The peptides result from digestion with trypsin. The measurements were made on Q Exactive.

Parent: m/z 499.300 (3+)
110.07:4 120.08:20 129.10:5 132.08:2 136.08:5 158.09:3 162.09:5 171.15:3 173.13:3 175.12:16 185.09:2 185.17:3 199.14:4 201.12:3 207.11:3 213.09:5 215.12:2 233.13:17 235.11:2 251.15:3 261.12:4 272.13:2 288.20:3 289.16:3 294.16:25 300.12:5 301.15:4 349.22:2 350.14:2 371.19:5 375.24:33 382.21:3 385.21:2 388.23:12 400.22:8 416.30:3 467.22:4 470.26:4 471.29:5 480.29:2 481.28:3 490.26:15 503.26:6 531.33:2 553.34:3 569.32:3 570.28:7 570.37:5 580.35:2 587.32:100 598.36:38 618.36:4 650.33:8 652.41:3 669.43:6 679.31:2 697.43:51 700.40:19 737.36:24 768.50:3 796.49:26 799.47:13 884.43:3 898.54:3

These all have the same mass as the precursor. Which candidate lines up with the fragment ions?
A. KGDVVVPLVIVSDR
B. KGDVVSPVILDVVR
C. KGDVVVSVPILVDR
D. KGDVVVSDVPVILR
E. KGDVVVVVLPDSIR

Select E (KGDVVVVVLPDSIR).

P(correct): 0.99
Assignments: 158.09 = y1-NH3 | 171.15 = VV-CO internal | 173.13 = SI-CO internal | 175.12 = y1 | 185.09 = PD-CO internal | 199.14 = VV internal | 201.12 = SI internal | 213.09 = PD internal | 288.20 = y2 | 294.16 = y5++ | 300.12 = PDS internal | 301.15 = b3 | 349.22 = b7++ | 371.19 = GDVV internal | 375.24 = y3 | 382.21 = b4-H2O | 400.22 = b4 | 481.28 = b5-H2O | 490.26 = y4 | 580.35 = b6-H2O | 587.32 = y5 | 598.36 = b6 | 669.43 = a7 | 697.43 = b7 | 700.40 = y6 | 768.50 = a8 | 796.49 = b8 | 799.47 = y7 | 898.54 = y8